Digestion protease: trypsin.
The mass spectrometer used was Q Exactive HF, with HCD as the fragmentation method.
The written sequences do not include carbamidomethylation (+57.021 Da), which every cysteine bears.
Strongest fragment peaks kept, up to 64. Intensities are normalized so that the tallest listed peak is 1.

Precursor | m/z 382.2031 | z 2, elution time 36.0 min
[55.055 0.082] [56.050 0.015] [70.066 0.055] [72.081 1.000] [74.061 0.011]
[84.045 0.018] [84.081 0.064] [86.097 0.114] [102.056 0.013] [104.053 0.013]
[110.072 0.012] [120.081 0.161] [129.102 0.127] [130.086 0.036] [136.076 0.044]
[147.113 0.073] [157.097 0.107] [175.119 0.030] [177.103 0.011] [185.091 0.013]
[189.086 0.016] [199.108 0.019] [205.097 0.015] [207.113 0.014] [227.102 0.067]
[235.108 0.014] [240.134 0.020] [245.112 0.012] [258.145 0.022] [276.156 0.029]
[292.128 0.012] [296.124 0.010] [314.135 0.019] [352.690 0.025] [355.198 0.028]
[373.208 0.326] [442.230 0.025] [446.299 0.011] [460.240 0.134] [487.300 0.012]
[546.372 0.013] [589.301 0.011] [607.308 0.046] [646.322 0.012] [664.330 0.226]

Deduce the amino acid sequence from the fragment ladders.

Since the precursor at m/z 382.2031 has charge 2+, its neutral mass is 762.392 Da.

Reading the y ions from the C-terminus, with water plus a proton (19.018) as the start:
y1 147.113: +128.095 = K
y2 276.156: +129.043 = E
y3 373.208: +97.052 = P
y4 460.240: +87.032 = S
y5 607.308: +147.068 = F
y6 664.330: +57.022 = G
MH+ - last y ion: 99.07 = V

VGFSPEK, calculated mass 762.391 Da, is the peptide that was matched.

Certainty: 0.99
Ion assignments: 70.066 = P immonium, 72.081 = V immonium, 84.045 = E-H2O immonium, 84.081 = K-NH3 immonium, 102.056 = E immonium, 120.081 = F immonium, 129.102 = a2, 130.086 = y1-NH3, 147.113 = y1, 157.097 = b2, 177.103 = int GF-CO, 185.091 = int SP, 199.108 = int PE-CO, 205.097 = int GF, 207.113 = int FS-CO, 227.102 = int PE, 235.108 = int FS, 258.145 = y2-H2O, 276.156 = y2, 292.128 = int GFS, 296.124 = int SPE-H2O, 314.135 = int SPE, 355.198 = y3-H2O, 373.208 = y3, 442.230 = y4-H2O, 460.240 = y4, 589.301 = y5-H2O, 607.308 = y5, 646.322 = y6-H2O, 664.330 = y6